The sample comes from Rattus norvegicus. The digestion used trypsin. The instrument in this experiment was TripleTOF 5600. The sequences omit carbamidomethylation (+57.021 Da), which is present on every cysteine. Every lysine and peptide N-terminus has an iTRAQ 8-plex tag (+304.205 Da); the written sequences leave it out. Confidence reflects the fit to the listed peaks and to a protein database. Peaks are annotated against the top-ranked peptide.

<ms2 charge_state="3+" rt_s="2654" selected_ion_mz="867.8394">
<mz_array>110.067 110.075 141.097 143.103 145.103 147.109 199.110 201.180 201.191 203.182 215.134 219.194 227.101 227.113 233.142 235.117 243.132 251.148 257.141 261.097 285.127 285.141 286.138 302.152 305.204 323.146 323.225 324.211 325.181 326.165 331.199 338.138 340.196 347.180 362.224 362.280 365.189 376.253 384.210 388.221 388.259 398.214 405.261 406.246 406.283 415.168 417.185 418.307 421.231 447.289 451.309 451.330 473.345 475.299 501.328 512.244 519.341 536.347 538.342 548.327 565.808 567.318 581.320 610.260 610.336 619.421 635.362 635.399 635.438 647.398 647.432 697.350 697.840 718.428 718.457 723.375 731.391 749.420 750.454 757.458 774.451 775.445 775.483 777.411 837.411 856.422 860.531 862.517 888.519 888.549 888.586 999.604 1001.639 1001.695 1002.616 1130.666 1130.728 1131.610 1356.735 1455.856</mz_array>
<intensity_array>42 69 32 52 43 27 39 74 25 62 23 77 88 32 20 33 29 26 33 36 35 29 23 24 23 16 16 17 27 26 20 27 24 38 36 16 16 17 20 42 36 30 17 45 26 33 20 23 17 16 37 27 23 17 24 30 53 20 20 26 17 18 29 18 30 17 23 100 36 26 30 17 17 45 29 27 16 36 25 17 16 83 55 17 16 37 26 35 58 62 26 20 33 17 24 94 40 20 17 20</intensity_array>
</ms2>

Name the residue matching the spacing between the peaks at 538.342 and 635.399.
A gap of 97.057 fits proline (P), residue mass 97.053.

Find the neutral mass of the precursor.
It comes to 2600.496 Da, via (m/z − 1.00728) × 3.

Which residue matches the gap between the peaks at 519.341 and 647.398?
Gap of 128.057 observed, consistent with residue mass 128.059 for glutamine (Q).

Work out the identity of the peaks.
451.309 is y1 | 538.342 is y2 | 635.399 is y3 | 862.517 is y5 | 999.604 is y6 | 519.341 is b2 | 647.398 is b3 | 718.428 is b4 | 775.445 is b5 | 888.549 is b6 | 1001.639 is b7 | 1130.666 is b8 | 1455.856 is b11 | 1356.735 is y9-H2O | 501.328 is b2-H2O | 757.458 is b5-H2O

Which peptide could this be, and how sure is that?
1. TLQAGLLEPEVFHLNPSK, 99%